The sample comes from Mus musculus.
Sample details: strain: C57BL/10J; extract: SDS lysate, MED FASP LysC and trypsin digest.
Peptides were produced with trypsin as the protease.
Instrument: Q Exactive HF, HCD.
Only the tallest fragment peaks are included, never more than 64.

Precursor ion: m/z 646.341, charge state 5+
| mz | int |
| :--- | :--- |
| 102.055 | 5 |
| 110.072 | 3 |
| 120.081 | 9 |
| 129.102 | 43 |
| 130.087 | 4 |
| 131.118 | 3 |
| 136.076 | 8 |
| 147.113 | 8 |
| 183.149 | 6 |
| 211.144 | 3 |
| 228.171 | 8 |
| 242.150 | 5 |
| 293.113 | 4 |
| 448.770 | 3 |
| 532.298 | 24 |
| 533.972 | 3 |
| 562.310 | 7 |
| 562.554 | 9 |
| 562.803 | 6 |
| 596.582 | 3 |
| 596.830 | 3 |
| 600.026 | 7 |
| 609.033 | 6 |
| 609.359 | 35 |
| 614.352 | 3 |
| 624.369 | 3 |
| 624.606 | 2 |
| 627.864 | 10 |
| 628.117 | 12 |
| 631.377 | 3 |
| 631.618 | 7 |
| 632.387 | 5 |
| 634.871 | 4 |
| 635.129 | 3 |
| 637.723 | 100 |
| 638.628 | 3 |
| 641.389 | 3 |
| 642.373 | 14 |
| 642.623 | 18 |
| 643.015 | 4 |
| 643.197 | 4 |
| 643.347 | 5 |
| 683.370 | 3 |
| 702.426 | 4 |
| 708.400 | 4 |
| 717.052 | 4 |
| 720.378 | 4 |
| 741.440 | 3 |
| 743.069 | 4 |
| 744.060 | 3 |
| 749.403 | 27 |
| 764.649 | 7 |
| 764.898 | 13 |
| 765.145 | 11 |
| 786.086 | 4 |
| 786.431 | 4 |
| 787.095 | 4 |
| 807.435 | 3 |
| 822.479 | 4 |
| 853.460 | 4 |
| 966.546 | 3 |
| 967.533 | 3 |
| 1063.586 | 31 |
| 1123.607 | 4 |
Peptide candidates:
1) IQTSFYELPTDSHASLRDSLLTHIQNLK (60%)
Measured neutral mass: 3226.669 Da
Peak assignments: y1-18 129.102 | y20^3 749.403 | imm. F 120.081 | imm. Y 136.076 | y1 147.113 | imm. E 102.055 | b2 242.150 | y20^2 1123.607 | y19^3 717.052 | y1-17 130.087 | y21^3 787.095 | y18^3 683.370 | imm. H 110.072